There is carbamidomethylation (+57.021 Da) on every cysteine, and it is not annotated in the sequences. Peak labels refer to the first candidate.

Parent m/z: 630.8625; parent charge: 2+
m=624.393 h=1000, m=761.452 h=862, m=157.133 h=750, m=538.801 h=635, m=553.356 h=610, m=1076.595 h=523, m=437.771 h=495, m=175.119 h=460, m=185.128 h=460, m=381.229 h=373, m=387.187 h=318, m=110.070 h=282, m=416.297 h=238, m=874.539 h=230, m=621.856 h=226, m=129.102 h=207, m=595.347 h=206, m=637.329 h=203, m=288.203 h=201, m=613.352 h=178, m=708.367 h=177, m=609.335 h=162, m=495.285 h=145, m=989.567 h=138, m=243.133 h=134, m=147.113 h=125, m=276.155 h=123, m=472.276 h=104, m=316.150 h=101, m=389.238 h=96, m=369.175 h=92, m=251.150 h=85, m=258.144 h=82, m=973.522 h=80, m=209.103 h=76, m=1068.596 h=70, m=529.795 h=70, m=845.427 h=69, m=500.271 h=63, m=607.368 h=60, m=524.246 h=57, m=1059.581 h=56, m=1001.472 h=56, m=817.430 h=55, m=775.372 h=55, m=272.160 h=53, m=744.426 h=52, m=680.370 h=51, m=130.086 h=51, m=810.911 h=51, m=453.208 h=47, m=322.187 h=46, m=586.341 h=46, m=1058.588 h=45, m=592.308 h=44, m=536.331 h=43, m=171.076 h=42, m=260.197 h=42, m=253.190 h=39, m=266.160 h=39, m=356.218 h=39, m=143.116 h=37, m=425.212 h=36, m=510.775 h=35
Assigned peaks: {"175.119": "y1", "288.203": "y2", "416.297": "y3", "553.356": "y4", "624.393": "y5", "761.452": "y6", "381.229": "y6^2+", "874.539": "y7", "437.771": "y7^2+", "989.567": "y8", "495.285": "y8^2+", "1076.595": "y9", "538.801": "y9^2+", "595.347": "y10^2+", "185.128": "b2", "272.160": "b3", "387.187": "b4", "500.271": "b5", "637.329": "b6", "708.367": "b7", "845.427": "b8", "973.522": "b9", "536.331": "y4-NH3", "607.368": "y5-NH3", "744.426": "y6-NH3", "1058.588": "y9-H2O", "529.795": "y9-H2O^2+", "586.341": "y10-H2O^2+", "369.175": "b4-H2O", "1068.596": "b10-H2O", "157.133": "a2", "472.276": "a5", "609.335": "a6", "680.370": "a7", "817.430": "a8", "621.856": "prec-H2O^2+", "209.103": "internal HA", "251.150": "internal LH", "266.160": "internal HK", "316.150": "internal LSD", "322.187": "internal LHA", "453.208": "internal SDLH", "110.070": "imm(H)"}
Suggested sequence: ALSDLHAHKLR
P(correct): 0.99
Modifications: none
Elemental formula: C55H93N19O15
Theoretical neutral mass: 1259.7099 Da
Precursor mass error: +0.5 ppm
Bonds covered: 10 of 10
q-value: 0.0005
Species: Homo sapiens
Neutral mass: 1259.710 Da
Cleavage: one end was not made by the enzyme
Residues the ladder does not order: none

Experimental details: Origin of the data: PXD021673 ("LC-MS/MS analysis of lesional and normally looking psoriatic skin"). The sample was prepared from Homo sapiens. Sample conditions: material: healthy skin; clinical group: healthy volunteer. The digest was prepared with trypsin. Acquired on Q Exactive with HCD.